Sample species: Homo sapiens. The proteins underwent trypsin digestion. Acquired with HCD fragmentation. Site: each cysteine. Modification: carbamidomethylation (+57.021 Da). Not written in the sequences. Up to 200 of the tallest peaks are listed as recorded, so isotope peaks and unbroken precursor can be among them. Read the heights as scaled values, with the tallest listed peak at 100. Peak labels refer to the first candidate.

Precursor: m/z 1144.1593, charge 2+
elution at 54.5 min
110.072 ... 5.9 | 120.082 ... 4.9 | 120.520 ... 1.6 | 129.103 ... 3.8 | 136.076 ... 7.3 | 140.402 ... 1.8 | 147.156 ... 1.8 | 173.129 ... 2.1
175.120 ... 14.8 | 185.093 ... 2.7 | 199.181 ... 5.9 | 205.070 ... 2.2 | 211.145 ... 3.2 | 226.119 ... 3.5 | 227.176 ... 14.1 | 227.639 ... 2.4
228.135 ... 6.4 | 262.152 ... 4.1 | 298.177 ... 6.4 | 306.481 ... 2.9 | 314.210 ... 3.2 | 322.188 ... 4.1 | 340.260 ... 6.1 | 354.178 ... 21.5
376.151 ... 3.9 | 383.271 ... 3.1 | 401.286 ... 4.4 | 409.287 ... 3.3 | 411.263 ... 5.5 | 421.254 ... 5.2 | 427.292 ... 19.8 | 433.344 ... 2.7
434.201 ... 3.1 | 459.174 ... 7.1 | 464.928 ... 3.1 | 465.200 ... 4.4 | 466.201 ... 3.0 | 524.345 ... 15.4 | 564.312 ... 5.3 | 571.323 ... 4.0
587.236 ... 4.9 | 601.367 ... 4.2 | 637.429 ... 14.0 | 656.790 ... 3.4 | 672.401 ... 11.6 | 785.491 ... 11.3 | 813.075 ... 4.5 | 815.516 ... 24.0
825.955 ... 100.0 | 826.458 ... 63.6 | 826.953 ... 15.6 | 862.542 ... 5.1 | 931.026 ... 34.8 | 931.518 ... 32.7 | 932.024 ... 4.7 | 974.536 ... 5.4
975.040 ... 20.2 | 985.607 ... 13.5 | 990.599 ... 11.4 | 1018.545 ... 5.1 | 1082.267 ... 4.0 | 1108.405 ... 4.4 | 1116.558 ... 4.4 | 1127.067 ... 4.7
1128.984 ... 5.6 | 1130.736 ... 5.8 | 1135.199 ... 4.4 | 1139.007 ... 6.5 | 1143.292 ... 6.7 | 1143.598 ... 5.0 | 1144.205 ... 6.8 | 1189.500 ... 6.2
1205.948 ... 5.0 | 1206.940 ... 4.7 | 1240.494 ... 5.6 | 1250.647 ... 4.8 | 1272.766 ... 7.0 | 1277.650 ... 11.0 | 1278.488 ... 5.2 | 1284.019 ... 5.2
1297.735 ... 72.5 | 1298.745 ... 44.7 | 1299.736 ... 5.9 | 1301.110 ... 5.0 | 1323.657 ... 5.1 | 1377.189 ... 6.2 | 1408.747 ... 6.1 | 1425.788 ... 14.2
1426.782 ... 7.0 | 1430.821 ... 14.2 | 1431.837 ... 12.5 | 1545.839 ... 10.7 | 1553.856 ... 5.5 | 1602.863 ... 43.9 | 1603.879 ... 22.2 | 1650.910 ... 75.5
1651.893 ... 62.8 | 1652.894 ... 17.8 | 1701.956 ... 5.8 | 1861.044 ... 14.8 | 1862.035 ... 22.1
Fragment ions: 175.120 -> y1 +R; 322.188 -> y2 +F; 421.254 -> y3 +V; 815.516 -> y7; 1297.735 -> y11; 1425.788 -> y12 +Q; 1553.856 -> y14 +GA; 1650.910 -> y15 +P; 825.955 -> y15^2; 1861.044 -> y17 +PL; 931.026 -> y17^2; 974.536 -> y18^2 +S; 227.176 -> b2 +LI; 340.260 -> b3 +L; 427.292 -> b4 +S; 524.345 -> b5 +P; 637.429 -> b6 +L; 862.542 -> b9 +PGA; 990.599 -> b10 +Q; 1408.747 -> y12-NH3; 409.287 -> b4-H2O; 199.181 -> a2; 185.093 -> SP internal; 211.145 -> PL internal; 226.119 -> QP internal; 298.177 -> LSP internal; 314.210 -> ILS internal; 354.178 -> QPQ internal; 411.263 -> ILSP internal; 564.312 -> PLPGAQ internal; 120.082 -> imm. F; 826.458 -> y15^2 isotope; 826.953 -> y15^2 2nd isotope; 1298.745 -> y11 isotope; 1426.782 -> y12 isotope; 1862.035 -> y17 isotope
Candidates:
1. LILSPLPGAQPQQEPLALVFR | strong
Molecular formula: C107H175N27O28
Monoisotopic mass: 2286.3100 Da
Organism: Homo sapiens
Residues whose order the peaks leave open: G8-A9, P11-E14, P15-L18